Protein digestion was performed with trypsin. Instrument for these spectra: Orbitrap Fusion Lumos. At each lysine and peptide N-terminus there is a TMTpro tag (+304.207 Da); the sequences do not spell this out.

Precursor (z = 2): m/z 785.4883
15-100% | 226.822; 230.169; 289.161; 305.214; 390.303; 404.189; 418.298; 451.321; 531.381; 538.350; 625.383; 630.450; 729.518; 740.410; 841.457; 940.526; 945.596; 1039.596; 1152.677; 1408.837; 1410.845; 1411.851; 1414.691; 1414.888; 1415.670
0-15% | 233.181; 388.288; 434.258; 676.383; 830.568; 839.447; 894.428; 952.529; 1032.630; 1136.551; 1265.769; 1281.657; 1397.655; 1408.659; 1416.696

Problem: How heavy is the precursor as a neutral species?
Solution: First m/z − 1.00728, then × 2: 1568.962 Da.

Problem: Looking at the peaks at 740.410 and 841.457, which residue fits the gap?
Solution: With a residue mass of 101.048, threonine (T) matches the gap of 101.047.

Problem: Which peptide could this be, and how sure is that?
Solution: IIVVTDSSK
Confidence in the match: 0.99
Other contenders: none

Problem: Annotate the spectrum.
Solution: 305.21 = cleaved tag, 390.30 = a1, 418.30 = b1, 451.32 = y1, 531.38 = b2, 538.35 = y2, 625.38 = y3, 630.45 = b3, 729.52 = b4, 740.41 = y4, 830.57 = b5, 841.46 = y5, 940.53 = y6, 945.60 = b6, 1032.63 = b7, 1039.60 = y7, 1152.68 = y8
Likely co-fragmented peptide: EIEYLVDDNR (2+, m/z 785.41): 289.16 = y2, 404.19 = y3, 676.38 = b3, 839.45 = b4, 894.43 = y7, 952.53 = b5, 1136.55 = y9, 1281.66 = b8